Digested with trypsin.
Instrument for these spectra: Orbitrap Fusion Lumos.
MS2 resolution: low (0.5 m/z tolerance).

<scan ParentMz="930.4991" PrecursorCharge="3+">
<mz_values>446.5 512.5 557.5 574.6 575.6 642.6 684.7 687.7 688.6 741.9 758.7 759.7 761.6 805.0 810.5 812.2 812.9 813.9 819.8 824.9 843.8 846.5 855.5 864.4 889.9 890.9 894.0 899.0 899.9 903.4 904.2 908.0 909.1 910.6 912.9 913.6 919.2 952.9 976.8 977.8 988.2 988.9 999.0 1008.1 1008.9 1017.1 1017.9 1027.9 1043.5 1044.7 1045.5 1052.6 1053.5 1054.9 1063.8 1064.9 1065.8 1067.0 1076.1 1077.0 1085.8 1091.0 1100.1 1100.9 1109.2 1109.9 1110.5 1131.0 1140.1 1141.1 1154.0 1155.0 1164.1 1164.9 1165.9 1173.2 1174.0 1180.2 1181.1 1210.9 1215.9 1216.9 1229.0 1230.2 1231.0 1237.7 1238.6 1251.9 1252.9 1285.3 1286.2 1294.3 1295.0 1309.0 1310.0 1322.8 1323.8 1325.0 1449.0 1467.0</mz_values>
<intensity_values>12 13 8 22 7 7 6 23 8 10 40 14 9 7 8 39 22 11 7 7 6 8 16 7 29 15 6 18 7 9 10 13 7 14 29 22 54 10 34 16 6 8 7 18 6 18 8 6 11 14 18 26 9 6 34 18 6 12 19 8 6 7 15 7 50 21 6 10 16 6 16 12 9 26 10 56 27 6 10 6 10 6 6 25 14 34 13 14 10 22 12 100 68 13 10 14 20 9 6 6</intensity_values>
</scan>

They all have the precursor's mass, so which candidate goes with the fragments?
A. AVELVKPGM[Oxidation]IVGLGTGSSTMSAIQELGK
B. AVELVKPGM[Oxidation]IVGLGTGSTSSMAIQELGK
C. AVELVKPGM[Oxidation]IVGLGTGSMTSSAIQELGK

B fits best.

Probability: 98%
Assigned peaks:
446.5 → y4
574.6 → y5
687.7 → y6
758.7 → y7
889.9 → y8
976.8 → y9
1063.8 → y10
1164.9 → y11
1251.9 → y12
1309.0 → y13
1467.0 → y15
999.0 → y20 2+
512.5 → b5
1054.9 → b10
1154.0 → b11
1210.9 → b12
1323.8 → b13
741.9 → b15 2+
864.4 → b18 2+
557.5 → y5-NH3
1449.0 → y15-H2O
1043.5 → b22-H2O 2+
1164.1 → b24-H2O 2+
575.6 → y5 iso1
688.6 → y6 iso1
759.7 → y7 iso1
890.9 → y8 iso1
977.8 → y9 iso1
1064.9 → y10 iso1
1155.0 → b11 iso1
1165.9 → y11 iso1
1252.9 → y12 iso1
1310.0 → y13 iso1
1325.0 → b13 iso1